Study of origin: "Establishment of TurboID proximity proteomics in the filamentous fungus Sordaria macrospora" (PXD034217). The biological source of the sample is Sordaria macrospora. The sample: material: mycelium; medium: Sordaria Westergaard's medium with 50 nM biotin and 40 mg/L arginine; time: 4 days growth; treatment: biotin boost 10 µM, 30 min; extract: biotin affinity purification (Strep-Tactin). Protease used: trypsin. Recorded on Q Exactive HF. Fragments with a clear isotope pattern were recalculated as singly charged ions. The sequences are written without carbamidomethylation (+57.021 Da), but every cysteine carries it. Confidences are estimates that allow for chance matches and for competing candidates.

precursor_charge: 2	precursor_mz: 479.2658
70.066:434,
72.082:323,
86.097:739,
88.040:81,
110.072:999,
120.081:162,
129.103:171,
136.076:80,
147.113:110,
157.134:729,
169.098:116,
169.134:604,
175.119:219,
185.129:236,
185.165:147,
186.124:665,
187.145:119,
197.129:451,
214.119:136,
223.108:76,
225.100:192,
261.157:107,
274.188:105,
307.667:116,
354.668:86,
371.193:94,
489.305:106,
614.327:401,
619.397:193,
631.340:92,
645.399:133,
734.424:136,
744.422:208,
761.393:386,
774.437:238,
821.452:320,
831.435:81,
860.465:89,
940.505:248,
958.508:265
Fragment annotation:
y1 +K 147.113
y2 +N 261.157
y5 +EQL 631.340
y6 +L 744.422
b2 +NV 214.119
y1-H2O 129.103
a2 186.124
int. LEQ 371.193
immonium V 72.082
immonium L/I 86.097
Best match: NVLEQLNK (fairly confident)
Elemental formula: C41H72N12O14 | Theoretical neutral mass: 956.5291 Da | Mass error: -12.6 ppm | Matched intensity: 26% | Bond coverage: 4 of 7 | From protein: Catalase (SMACR_06468, A0A8S8ZN54) | Location: 516-523 | Species: Sordaria macrospora | Residues whose order the peaks leave open: N1-V2, E4-L6